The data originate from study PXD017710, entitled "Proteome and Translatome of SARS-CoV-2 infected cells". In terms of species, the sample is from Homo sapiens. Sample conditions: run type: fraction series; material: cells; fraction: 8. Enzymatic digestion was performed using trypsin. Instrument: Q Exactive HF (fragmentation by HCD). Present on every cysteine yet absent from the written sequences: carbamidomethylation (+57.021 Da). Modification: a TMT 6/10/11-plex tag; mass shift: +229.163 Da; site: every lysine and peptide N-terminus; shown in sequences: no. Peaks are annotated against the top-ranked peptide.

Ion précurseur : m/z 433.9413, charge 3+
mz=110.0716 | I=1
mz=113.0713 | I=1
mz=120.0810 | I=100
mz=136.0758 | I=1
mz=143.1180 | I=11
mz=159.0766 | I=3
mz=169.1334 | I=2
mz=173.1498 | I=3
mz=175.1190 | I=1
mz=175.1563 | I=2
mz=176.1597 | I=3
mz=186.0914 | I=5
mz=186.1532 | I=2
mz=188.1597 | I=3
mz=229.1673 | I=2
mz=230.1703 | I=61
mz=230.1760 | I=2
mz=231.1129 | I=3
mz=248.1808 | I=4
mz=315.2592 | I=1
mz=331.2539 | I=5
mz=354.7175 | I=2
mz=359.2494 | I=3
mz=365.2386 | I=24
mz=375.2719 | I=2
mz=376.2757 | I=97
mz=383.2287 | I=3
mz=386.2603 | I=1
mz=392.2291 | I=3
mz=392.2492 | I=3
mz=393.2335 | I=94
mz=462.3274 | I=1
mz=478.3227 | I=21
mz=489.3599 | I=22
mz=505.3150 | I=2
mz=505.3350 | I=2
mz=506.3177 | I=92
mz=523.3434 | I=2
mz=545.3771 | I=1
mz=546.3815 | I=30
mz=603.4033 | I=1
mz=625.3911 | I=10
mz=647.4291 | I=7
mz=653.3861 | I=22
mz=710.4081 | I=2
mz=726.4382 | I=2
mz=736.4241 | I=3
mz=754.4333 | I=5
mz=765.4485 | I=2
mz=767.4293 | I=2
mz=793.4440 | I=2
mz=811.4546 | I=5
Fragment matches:
| m/z | ion |
|---|---|
| 376.2757 | y1 |
| 489.3599 | y2 |
| 546.3815 | y3 |
| 647.4291 | y4 |
| 393.2335 | b1 |
| 506.3177 | b2 |
| 653.3861 | b3 |
| 754.4333 | b4 |
| 811.4546 | b5 |
| 359.2494 | y1-NH3 |
| 736.4241 | b4-H2O |
| 793.4440 | b5-H2O |
| 365.2386 | a1 |
| 478.3227 | a2 |
| 625.3911 | a3 |
| 726.4382 | a4 |
| 159.0766 | int TG |
| 120.0810 | immonium F |
| 136.0758 | immonium Y |
| 230.1703 | whole tag |
Likeliest peptide: YLFTGLK
Match confidence: 99%
Modified residues: only the fixed ones
Backbone bonds with an ion: 6 of 6
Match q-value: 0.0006
Source protein: Ubiquitin carboxyl-terminal hydrolase 14 (USP14, P54578)
Position in protein: 285-291
Protein's organism: Homo sapiens
Measured neutral mass: 1298.802 Da
Stretches of unproven order: none